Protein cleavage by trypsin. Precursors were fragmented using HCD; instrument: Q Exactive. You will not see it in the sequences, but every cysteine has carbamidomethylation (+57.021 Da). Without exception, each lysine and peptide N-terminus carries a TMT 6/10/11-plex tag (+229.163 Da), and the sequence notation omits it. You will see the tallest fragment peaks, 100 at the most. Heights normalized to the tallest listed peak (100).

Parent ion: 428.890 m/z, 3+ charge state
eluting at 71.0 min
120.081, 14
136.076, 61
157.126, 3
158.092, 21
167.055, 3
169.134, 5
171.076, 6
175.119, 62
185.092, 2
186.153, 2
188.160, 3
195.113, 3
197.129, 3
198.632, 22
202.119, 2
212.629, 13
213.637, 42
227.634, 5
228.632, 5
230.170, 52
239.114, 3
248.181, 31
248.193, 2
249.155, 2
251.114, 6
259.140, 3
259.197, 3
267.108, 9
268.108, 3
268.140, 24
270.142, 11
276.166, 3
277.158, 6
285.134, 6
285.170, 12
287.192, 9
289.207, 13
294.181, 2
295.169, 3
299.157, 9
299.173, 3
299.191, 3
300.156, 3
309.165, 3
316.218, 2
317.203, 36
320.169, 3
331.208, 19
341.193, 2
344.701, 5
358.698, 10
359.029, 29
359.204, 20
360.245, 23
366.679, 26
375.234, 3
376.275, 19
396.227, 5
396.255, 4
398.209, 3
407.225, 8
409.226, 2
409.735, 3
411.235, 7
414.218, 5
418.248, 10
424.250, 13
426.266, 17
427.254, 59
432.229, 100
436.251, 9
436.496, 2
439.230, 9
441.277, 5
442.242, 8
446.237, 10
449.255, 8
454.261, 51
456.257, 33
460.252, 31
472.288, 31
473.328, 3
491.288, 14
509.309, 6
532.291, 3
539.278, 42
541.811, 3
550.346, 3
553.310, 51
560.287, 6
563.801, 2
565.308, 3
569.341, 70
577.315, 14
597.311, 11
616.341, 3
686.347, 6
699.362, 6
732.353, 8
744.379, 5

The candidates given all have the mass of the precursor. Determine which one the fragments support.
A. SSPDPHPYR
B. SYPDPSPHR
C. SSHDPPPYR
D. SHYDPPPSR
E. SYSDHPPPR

Answer: D, SHYDPPPSR.

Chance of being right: 99%
Peaks accounted for: 136.076 (imm. Y); 158.092 (y1-NH3); 175.119 (y1); 227.634 (b2++); 228.632 (y4++); 230.170 (cleaved tag); 277.158 (y5++); 289.207 (a1); 309.165 (b3++); 317.203 (b1); 341.193 (y3-H2O); 359.204 (y3); 366.679 (b4++); 426.266 (a2); 436.251 (b2-H2O); 439.230 (y4-NH3); 454.261 (b2); 456.257 (y4); 553.310 (y5); 732.353 (b4)
Another precursor seems to contribute: SDQRPPVTR/3 at m/z 428.91, with 276.166 (y2); 375.234 (y3); 432.229 (b2); 472.288 (y4); 560.287 (b3); 569.341 (y5)